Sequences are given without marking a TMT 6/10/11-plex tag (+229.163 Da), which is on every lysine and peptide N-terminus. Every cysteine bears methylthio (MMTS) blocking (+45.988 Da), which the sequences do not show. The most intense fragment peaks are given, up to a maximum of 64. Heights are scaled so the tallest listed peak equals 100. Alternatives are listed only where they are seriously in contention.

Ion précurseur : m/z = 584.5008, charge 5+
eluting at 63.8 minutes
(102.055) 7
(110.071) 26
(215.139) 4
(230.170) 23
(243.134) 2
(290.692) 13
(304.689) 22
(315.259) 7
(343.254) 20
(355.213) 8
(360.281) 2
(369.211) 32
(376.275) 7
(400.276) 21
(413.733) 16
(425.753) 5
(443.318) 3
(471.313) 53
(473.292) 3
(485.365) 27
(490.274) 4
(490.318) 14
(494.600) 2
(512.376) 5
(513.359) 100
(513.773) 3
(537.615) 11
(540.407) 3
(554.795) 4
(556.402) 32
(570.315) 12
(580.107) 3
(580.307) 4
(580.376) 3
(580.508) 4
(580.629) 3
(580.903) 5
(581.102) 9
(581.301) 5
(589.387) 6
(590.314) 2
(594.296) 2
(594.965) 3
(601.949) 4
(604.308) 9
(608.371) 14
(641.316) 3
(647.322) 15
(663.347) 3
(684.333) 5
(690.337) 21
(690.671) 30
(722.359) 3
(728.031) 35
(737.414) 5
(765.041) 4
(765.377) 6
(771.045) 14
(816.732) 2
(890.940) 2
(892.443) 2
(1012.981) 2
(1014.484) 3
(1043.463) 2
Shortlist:
* IQHELEEAEERADIAESQVNK plus a sodium ion in place of a proton (+21.982 Da), site not determined, probability 0.45
* LQHELEEAEERADIAESQVNK and a sodium ion in place of a proton (+21.982 Da), position not fixed by the fragments, probability 0.45
The sequence fits with Ile and with Leu.
What each peak is (best match): 102.055 [E immonium], 110.071 [H immonium], 215.139 [int(EL-CO)], 230.170 [tag ion], 243.134 [int(EL)], 304.689 [b3²⁺], 315.259 [a1], 343.254 [b1], 369.211 [b4²⁺], 376.275 [y1], 425.753 [b5²⁺], 443.318 [a2], 471.313 [b2], 473.292 [y2-NH3], 490.274 [b6²⁺], 490.318 [y2], 494.600 [y11³⁺], 513.773 [y7²⁺], 537.615 [y12³⁺], 554.795 [b7²⁺], 570.315 [y8²⁺], 580.376 [a3], 580.629 [y13³⁺], 580.903 [precursor-H2O⁵⁺], 581.102 [precursor-NH3⁵⁺], 581.301 [precursor-NH3⁵⁺+i], 589.387 [y3], 590.314 [b8²⁺], 604.308 [y14³⁺], 608.371 [b3], 647.322 [y15³⁺], 663.347 [y10²⁺], 690.337 [y16³⁺], 690.671 [y16³⁺+i], 728.031 [y17³⁺], 737.414 [b4], 771.045 [y18³⁺], 816.732 [y19³⁺]

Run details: Origin (species): Mus musculus. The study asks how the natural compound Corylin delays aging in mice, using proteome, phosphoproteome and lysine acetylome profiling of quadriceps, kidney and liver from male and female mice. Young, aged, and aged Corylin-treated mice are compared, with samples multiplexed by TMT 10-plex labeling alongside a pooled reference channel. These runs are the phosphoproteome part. Sample details: strain: C57BL/6J; material: quadriceps muscle; extract: TiO2 phosphopeptide enrichment (acetyl-lysine flow-through); sex: female; mixed groups: young, aged, aged + Corylin, pooled reference. Protein cleavage by trypsin. Instrument for these spectra: Orbitrap Fusion Lumos.